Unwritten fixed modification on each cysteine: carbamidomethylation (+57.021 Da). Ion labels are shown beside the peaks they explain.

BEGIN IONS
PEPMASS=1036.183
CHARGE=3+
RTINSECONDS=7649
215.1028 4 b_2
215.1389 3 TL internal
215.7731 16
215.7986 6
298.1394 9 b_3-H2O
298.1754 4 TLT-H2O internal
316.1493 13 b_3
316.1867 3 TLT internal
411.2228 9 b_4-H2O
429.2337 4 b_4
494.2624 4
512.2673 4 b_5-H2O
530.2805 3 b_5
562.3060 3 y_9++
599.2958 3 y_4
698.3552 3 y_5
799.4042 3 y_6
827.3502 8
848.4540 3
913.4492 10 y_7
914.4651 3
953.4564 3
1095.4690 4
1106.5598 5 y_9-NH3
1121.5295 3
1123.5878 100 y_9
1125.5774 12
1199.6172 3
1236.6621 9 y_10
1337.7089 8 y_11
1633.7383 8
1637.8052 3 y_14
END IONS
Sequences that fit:
  DVTLTLDPADTNNVDGQTIPLNTVFNYR (90%)
Modifications: none
Molecular formula: C135H212N36O48
Calculated monoisotopic mass: 3105.5255 Da
Share of listed intensity explained: 74%
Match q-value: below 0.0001
Measured neutral mass: 3105.527 Da
Stretches of unproven order: D1-V2, L6-V14, D15-Q17, P20-L21, F25-R28

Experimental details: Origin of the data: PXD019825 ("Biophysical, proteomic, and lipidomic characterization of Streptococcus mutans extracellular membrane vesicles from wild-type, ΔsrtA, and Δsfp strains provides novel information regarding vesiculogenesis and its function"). The sample derives from Streptococcus mutans serotype C. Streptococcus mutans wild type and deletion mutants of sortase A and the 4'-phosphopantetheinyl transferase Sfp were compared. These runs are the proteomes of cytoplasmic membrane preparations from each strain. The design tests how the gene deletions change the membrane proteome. Experimental condition: material: cytoplasmic membrane; medium: Terleckyj defined medium; genotype: srtA deletion. Digestion protease: trypsin. MS/MS acquired on Q Exactive HF.